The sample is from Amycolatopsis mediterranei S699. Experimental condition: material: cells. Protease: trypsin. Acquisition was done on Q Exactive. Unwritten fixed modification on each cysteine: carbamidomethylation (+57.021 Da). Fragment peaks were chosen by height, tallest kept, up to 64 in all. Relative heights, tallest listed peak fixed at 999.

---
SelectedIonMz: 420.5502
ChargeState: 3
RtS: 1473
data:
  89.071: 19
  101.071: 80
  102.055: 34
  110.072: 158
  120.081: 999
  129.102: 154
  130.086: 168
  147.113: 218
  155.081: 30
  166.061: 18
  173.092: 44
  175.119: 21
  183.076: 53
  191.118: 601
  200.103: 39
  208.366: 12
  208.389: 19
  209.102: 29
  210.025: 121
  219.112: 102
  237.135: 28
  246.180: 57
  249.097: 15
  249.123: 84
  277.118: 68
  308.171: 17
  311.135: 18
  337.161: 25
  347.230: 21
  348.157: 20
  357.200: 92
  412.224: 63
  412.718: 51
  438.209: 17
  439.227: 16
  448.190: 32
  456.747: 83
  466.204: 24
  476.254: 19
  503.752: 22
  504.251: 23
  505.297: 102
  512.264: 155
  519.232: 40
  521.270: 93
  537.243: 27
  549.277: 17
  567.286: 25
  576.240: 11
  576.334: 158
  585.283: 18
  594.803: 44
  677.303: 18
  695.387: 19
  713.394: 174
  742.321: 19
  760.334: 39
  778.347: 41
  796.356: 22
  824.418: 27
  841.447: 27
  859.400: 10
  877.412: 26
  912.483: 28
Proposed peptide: AFEAQHAGTTVK [confident, 99%]
Mods: none
Mass error: -1.4 ppm
Share of listed intensity explained: 82%
Backbone bonds with an ion: 10 of 11
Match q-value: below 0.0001
Neutral mass: 1258.629 Da
Peaks accounted for:
m/z 120.081: imm. F
m/z 191.118: a2
m/z 147.113: y1
m/z 713.394: y7
m/z 130.086: y1-NH3
m/z 576.334: y6
m/z 110.072: imm. H
m/z 512.264: y10-H2O++
m/z 129.102: y1-H2O
m/z 219.112: b2
m/z 505.297: y5
m/z 521.270: y10++
m/z 357.200: y7++
m/z 249.123: FE-CO internal
m/z 456.747: y9++
m/z 101.071: imm. Q
m/z 277.118: FE internal
m/z 412.224: y8-H2O++
m/z 246.180: y2
m/z 412.718: y8-NH3++
m/z 594.803: y11++
m/z 200.103: AQ internal
m/z 102.055: imm. E
m/z 209.102: HA internal
m/z 912.483: y9
m/z 824.418: y8-NH3
m/z 841.447: y8
m/z 337.161: AQH internal
m/z 466.204: EAQH internal
m/z 347.230: y3
m/z 348.157: b3
m/z 695.387: y7-H2O